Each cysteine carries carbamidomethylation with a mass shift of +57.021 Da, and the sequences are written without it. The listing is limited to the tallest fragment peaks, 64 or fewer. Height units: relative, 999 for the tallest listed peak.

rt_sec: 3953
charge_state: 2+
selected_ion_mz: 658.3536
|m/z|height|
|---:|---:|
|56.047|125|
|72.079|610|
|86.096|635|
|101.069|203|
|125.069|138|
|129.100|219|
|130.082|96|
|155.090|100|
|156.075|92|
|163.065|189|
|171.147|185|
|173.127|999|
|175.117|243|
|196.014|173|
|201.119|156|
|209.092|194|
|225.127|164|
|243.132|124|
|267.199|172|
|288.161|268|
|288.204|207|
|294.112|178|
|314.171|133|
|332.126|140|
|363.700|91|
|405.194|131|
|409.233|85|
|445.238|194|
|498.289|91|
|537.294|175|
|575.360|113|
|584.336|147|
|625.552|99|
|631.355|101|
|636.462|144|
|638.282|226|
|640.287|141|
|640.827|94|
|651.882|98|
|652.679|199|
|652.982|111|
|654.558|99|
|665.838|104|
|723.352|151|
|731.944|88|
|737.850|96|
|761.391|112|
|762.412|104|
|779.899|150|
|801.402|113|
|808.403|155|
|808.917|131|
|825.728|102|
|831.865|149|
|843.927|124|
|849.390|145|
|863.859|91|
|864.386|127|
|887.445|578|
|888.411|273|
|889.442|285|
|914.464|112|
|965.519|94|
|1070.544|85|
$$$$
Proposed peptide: ELAIQNMEVLR - confident, 98%
PTMs: none; Monoisotopic mass: 1314.6966 Da; Precursor mass error: -3.0 ppm; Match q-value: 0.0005
Labelled peaks: y1 at 175.117, y2 at 288.204, y6 at 761.391, y7 at 889.442, y7^2 at 445.238, y9^2 at 537.294, b2 at 243.132, b3 at 314.171, b2-H2O at 225.127, imm(V) at 72.079, imm(L/I) at 86.096, imm(Q) at 101.069

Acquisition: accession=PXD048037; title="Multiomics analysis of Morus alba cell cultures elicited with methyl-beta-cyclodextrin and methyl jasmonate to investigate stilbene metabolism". Species sampled: Morus alba. Sample details: material: suspension culture cells; extract: total protein, phenol extraction, tryptic digest; treatment: control (unelicited); time: 72 h. Proteins were subjected to digestion with trypsin. Instrument: 6550 iFunnel Q-TOF LC/MS, CID.